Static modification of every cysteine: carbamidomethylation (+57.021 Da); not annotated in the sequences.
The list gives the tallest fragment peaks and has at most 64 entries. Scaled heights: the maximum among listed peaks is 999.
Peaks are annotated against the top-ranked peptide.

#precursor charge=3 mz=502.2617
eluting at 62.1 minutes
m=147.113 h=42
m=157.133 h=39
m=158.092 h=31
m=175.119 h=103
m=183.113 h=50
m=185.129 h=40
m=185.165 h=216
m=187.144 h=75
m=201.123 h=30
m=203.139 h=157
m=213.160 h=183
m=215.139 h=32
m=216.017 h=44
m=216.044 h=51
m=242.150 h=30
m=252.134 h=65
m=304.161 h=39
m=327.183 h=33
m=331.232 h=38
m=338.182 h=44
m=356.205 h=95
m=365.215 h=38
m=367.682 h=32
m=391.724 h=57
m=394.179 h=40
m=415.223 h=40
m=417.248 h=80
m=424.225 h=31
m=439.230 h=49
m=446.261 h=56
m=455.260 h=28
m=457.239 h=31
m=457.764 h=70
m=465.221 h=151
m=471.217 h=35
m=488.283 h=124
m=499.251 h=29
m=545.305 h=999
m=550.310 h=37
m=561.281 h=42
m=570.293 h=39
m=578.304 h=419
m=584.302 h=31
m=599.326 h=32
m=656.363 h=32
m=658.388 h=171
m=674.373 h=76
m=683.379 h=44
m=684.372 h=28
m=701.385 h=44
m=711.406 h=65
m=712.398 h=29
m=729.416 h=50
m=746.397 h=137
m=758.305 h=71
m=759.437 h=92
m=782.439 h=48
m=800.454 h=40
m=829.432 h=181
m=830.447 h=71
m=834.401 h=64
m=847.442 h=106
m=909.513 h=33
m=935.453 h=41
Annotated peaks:
- 674.373: y6
- 834.401: y7
- 446.261: y4
- 439.230: b4-H2O
- 338.182: b3-H2O
- 147.113: y1
- 935.453: y8
- 331.232: y3
- 656.363: y6-H2O
- 457.239: b4
Hits: {"QVQTLTCEVDALK": "strong"}
Molecular formula: C63H109N17O23S | Monoisotopic mass: 1503.7603 Da | Explained intensity: 9% | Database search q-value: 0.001 | Source protein: Vimentin (VIM, P48616) | Residues: 322-334 | Residues whose order the peaks leave open: Q1-T4, E8-V9, A11-L12
Probable co-eluting peptide: NAAHALPATLGALER (3+, m/z 502.28): y1 175.119, y2 304.161, y3 417.248, b5 465.221, y4 488.283, y5 545.305, b6 578.304, y6 658.388, b8 746.397, y7 759.437, b9 847.442

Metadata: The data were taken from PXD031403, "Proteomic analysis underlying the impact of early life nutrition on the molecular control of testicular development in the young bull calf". The analysed material came from Bos taurus. Sample details: material: testes parenchyma. The enzyme used for digestion was trypsin. The measurements used Q Exactive as the mass spectrometer and HCD for fragmentation.